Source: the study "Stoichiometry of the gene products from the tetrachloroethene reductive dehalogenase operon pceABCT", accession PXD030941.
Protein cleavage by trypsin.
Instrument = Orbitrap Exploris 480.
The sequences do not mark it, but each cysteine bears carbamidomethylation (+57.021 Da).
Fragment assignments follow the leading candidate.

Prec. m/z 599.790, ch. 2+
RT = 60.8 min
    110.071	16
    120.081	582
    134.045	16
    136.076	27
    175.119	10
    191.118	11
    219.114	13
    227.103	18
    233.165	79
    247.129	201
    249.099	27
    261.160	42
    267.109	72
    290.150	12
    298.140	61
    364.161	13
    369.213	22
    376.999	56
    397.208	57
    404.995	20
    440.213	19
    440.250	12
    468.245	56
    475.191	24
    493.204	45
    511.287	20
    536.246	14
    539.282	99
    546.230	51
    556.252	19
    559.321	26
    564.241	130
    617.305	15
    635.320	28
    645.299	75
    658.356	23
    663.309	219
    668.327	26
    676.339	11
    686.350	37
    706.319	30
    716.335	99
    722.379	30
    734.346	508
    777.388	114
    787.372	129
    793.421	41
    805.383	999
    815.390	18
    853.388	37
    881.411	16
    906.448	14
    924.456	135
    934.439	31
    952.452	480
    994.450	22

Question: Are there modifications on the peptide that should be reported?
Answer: No, there is none to report.

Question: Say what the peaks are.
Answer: {"y1": 134.045, "y2": 247.129, "b2": 267.109, "b3": 364.161, "b4": 493.204, "b5": 564.241, "b6": 663.309, "b7": 734.346, "b8": 805.383, "b9": 952.452, "b2-H2O": 249.099, "b4-H2O": 475.191, "b5-H2O": 546.230, "b6-H2O": 645.299, "b7-H2O": 716.335, "b8-H2O": 787.372, "b9-H2O": 934.439, "a5": 536.246, "a8": 777.388, "a9": 924.456, "int(AF-CO)": 191.118, "int(AF)": 219.114, "int(PE)": 227.103, "int(FL-CO)": 233.165, "int(FL)": 261.160, "int(AAF)": 290.150, "int(PEA)": 298.140, "int(PEAV)": 397.208, "int(PEAVA)": 468.245, "int(PEAVAA)": 539.282, "imm(H)": 110.071, "imm(F)": 120.081}

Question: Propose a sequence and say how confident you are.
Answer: EHPEAVAAFLD
Posterior probability: 99%

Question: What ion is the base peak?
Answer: The ion at m/z 805.383 is b8, corresponding to the first 8 residues (EHPEAVAA), charge 1+.